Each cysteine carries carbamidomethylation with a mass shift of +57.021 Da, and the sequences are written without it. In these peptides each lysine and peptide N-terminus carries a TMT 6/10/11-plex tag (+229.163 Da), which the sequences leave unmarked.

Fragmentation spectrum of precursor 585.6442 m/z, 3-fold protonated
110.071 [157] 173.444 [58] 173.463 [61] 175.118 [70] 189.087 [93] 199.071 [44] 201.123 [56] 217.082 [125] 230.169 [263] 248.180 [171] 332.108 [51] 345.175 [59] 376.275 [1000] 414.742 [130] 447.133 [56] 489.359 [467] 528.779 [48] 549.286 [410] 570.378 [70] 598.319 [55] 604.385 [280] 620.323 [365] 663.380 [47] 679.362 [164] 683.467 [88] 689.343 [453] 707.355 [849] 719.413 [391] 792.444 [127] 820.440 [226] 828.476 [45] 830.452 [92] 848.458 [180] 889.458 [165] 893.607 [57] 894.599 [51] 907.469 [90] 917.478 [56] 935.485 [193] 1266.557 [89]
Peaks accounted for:
m/z 376.275: y1 +K
m/z 489.359: y2 +I
m/z 604.385: y3 +D
m/z 719.413: y4 +D
m/z 848.458: y5 +E
m/z 935.485: y6 +S
m/z 549.286: b3 +GFD
m/z 620.323: b4 +A
m/z 707.355: b5 +S
m/z 820.440: b6 +L
m/z 907.469: b7 +S
m/z 1266.557: b10 +EDD
m/z 830.452: y5-H2O
m/z 917.478: y6-H2O
m/z 689.343: b5-H2O
m/z 889.458: b7-H2O
m/z 679.362: a5
m/z 792.444: a6
m/z 189.087: int(SE-CO)
m/z 199.071: int(SE-H2O)
m/z 201.123: int(SL)
m/z 217.082: int(SE)
m/z 332.108: int(SED)
m/z 447.133: int(SEDD)
m/z 230.169: intact tag
Candidate: GFDASLSEDDIK
Probability: 99%
Modified residues: only the fixed ones; Backbone bonds with an ion: 9 of 11; Measured neutral mass: 1753.911 Da

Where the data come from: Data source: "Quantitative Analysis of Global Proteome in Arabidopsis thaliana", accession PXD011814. The specimen is from Arabidopsis thaliana. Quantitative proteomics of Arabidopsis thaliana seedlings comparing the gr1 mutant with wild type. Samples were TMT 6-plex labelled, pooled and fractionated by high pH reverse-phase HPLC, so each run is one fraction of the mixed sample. The sample: material: seedling. Enzyme used for proteolysis: trypsin. Spectra were acquired by HCD fragmentation; the instrument was Q Exactive.